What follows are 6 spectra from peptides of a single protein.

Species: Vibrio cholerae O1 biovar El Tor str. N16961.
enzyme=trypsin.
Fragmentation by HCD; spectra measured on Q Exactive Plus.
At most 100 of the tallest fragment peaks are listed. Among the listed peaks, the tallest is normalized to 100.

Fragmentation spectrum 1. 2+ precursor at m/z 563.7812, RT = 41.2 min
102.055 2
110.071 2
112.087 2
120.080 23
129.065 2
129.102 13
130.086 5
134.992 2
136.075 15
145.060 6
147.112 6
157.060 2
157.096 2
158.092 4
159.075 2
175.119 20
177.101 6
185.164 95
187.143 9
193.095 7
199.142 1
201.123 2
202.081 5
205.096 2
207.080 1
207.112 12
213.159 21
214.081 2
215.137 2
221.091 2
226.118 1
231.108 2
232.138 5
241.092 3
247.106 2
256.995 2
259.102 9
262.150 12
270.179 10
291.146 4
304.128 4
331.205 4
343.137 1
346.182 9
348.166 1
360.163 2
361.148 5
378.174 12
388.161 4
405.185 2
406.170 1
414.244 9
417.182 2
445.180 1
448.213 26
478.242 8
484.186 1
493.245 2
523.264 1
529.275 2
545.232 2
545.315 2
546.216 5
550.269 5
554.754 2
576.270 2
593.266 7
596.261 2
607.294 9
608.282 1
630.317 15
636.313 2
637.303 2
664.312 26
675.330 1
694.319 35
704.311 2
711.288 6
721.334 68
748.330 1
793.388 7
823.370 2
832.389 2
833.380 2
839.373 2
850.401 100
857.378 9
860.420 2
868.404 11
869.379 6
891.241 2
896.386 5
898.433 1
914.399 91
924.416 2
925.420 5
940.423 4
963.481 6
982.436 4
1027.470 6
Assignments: 175.119 is y1 +R, 232.138 is y2 +G, 331.205 is y3 +V, 478.242 is y4 +M[+15.9949], 593.266 is y5 +D, 694.319 is y6 +T, 857.378 is y7 +Y, 914.399 is y8 +G, 1027.470 is y9 +I, 213.159 is b2 +VI, 270.179 is b3 +G, 158.092 is y1-NH3, 414.244 is y4-CH4SO, 630.317 is y6-CH4SO, 839.373 is y7-H2O, 850.401 is y8-CH4SO, 896.386 is y8-H2O, 963.481 is y9-CH4SO, 185.164 is a2, 112.087 is R-NH3 immonium, 136.075 is Y immonium
Potential peptides:
1. VIGYTDM[+15.9949]VGR (confidence 0.99)

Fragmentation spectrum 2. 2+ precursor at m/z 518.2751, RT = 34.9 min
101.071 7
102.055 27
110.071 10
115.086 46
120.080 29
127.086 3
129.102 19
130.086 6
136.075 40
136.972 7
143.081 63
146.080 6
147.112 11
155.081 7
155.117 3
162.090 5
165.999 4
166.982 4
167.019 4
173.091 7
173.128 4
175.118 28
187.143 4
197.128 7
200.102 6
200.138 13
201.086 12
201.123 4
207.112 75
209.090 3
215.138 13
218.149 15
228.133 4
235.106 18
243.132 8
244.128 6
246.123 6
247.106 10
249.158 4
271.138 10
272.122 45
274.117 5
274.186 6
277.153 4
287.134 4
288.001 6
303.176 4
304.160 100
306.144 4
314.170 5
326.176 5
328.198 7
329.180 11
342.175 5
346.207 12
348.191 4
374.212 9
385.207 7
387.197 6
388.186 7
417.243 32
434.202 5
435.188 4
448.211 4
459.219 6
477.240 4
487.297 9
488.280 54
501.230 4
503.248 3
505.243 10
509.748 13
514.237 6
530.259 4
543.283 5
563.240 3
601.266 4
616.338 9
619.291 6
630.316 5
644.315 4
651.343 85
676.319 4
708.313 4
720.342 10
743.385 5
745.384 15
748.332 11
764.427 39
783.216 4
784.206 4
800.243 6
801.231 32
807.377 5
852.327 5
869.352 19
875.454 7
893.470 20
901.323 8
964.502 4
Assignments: 147.112 is y1 +K, 218.149 is y2 +A, 346.207 is y3 +Q, 417.243 is y4 +A, 488.280 is y5 +A, 651.343 is y6 +Y, 326.176 is y6++, 764.427 is y7 +L, 893.470 is y8 +E, 964.502 is y9 +A, 143.081 is b2 +AA, 272.122 is b3 +E, 385.207 is b4 +L, 129.102 is y1-H2O, 130.086 is y1-NH3, 200.138 is y2-H2O, 201.123 is y2-NH3, 328.198 is y3-H2O, 329.180 is y3-NH3, 875.454 is y8-H2O, 530.259 is b5-H2O, 115.086 is a2, 244.128 is a3, 173.091 is int(AE-CO), 200.102 is int(AQ), 201.086 is int(AE), 207.112 is int(YA-CO), 215.138 is int(EL-CO), 235.106 is int(YA), 243.132 is int(EL), 249.158 is int(LY-CO), 271.138 is int(AAQ), 277.153 is int(LY), 306.144 is int(YAA), 314.170 is int(AEL), 342.175 is int(AAQA), 348.191 is int(LYA), 434.202 is int(YAAQ), 101.071 is Q immonium, 102.055 is E immonium, 136.075 is Y immonium
Potential peptides:
1. AAELYAAQAK (confidence 0.99)

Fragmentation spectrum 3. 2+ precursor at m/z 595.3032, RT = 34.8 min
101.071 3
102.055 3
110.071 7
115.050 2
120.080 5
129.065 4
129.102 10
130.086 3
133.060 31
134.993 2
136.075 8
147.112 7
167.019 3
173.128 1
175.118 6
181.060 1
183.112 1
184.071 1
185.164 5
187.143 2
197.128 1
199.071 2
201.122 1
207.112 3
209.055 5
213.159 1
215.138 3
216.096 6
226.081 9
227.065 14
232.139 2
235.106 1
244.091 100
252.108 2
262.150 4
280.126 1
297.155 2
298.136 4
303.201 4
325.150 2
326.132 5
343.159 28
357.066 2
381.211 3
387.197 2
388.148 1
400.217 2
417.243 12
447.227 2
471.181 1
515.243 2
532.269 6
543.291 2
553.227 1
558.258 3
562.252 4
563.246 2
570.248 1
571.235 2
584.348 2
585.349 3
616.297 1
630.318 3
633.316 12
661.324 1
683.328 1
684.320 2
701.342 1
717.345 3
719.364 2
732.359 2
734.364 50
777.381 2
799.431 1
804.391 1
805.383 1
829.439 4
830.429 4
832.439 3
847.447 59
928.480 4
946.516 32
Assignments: 147.112 is y1 +K, 303.201 is y3 +GV, 417.243 is y4 +N, 532.269 is y5 +D, 633.316 is y6 +T, 734.364 is y7 +T, 847.447 is y8 +I, 946.516 is y9 +V, 244.091 is b2 +DQ, 343.159 is b3 +V, 129.102 is y1-H2O, 130.086 is y1-NH3, 400.217 is y4-NH3, 515.243 is y5-NH3, 829.439 is y8-H2O, 830.429 is y8-NH3, 226.081 is b2-H2O, 227.065 is b2-NH3, 325.150 is b3-H2O, 326.132 is b3-NH3, 216.096 is a2, 185.164 is int(VI-CO), 187.143 is int(IT-CO), 197.128 is int(IT-H2O), 213.159 is int(VI), 215.138 is int(IT), 101.071 is Q immonium
Potential peptides:
1. DQVITTDNGVK (confidence 0.99)

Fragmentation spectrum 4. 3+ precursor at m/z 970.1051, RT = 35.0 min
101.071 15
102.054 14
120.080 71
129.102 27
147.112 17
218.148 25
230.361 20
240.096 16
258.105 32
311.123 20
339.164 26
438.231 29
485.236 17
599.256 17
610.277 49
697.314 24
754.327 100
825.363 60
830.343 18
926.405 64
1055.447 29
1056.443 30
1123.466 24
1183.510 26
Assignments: 147.112 is y1 +K, 218.148 is y2 +A, 438.231 is y4 +GY, 610.277 is y6 +GD, 697.314 is y7 +S, 754.327 is y8 +G, 825.363 is y9 +A, 926.405 is y10 +T, 1055.447 is y11 +E, 1183.510 is y12 +Q, 258.105 is b2 +EQ, 485.236 is b4 +VQ, 1123.466 is b10, 129.102 is y1-H2O, 240.096 is b2-H2O, 339.164 is b3-H2O, 830.343 is b8-NH3, 102.054 is a1, 101.071 is Q immonium, 120.080 is F immonium, 1056.443 is y11 iso1
Potential peptides:
1. EQVQSM[+15.9949]GAEFLEVNFQETAGSGDGYAK (confidence 0.99)

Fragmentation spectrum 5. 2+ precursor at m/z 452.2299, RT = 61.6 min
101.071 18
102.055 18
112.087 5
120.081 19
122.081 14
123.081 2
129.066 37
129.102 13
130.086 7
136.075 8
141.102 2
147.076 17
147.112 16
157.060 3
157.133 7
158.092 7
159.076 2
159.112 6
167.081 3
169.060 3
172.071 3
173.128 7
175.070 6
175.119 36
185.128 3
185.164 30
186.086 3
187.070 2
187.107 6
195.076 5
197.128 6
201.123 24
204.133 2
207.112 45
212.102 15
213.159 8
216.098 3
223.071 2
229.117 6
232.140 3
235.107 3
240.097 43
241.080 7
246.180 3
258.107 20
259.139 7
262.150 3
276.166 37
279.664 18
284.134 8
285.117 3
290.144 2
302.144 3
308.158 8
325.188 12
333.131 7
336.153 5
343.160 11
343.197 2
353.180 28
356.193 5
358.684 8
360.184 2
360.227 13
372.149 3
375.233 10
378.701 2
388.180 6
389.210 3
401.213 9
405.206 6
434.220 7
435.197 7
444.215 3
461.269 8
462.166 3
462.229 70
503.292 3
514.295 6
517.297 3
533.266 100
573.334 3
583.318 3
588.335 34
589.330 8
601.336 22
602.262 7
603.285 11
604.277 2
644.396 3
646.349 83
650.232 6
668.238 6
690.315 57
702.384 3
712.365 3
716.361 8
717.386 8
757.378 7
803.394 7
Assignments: 175.119 is y1 +R, 276.166 is y2 +T, 405.206 is y3 +E, 462.229 is y4 +G, 533.266 is y5 +A, 646.349 is y6 +L, 258.107 is b2 +EQ, 158.092 is y1-NH3, 259.139 is y2-NH3, 388.180 is y3-NH3, 444.215 is y4-H2O, 757.378 is y7-NH3, 378.701 is y7-H2O++, 240.097 is b2-H2O, 241.080 is b2-NH3, 353.180 is b3-H2O, 102.055 is a1, 343.197 is a3, 101.071 is Q immonium, 112.087 is R-NH3 immonium
Potential peptides:
1. EQLAGETR (confidence 0.99)

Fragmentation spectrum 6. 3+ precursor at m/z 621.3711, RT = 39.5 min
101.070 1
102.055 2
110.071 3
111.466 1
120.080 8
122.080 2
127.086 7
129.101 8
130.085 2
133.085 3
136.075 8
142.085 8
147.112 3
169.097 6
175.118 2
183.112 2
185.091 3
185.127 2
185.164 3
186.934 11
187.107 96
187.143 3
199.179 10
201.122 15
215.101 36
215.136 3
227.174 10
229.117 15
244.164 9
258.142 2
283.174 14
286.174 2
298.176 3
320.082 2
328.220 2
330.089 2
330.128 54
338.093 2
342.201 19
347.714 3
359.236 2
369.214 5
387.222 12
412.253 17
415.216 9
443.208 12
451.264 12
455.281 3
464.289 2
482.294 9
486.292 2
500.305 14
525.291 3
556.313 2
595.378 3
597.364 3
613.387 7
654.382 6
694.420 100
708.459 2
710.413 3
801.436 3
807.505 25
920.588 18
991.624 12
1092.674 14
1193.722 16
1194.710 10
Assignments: 147.112 is y1 +K, 244.164 is y2 +P, 412.253 is y4 +PA, 597.364 is y6 +GK, 694.420 is y7 +P, 347.714 is y7++, 807.505 is y8 +I, 920.588 is y9 +L, 991.624 is y10 +A, 1092.674 is y11 +T, 1193.722 is y12 +T, 215.101 is b2 +DV, 330.128 is b3 +D, 443.208 is b4 +I, 129.101 is y1-H2O, 130.085 is y1-NH3, 298.176 is y3-NH3, 187.107 is a2, 415.216 is a4, 169.097 is int(PA), 185.127 is int(AL), 187.143 is int(IT-CO), 199.179 is int(II-CO), 201.122 is int(DI-CO), 215.136 is int(IT), 227.174 is int(II), 229.117 is int(DI), 283.174 is int(PGK), 286.174 is int(TAL), 328.220 is int(IIT), 342.201 is int(DII), 387.222 is int(ITTA), 451.264 is int(PGKPA), 455.281 is int(DIII)
Potential peptides:
1. DVDIIITTALIPGKPAPK (confidence 0.99)

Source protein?
NAD(P) transhydrogenase subunit alpha (VC_A0563, Q9KM26).

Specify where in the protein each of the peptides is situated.
EQLAGETR (8-15), EQVQSMGAEFLEVNFQETAGSGDGYAK (202-228), AAELYAAQAK (238-247), DVDIIITTALIPGKPAPK (248-265), DQVITTDNGVK (298-308), VIGYTDMVGR (309-318).

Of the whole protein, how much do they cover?
Coverage by residue: 84 of 512 (16%).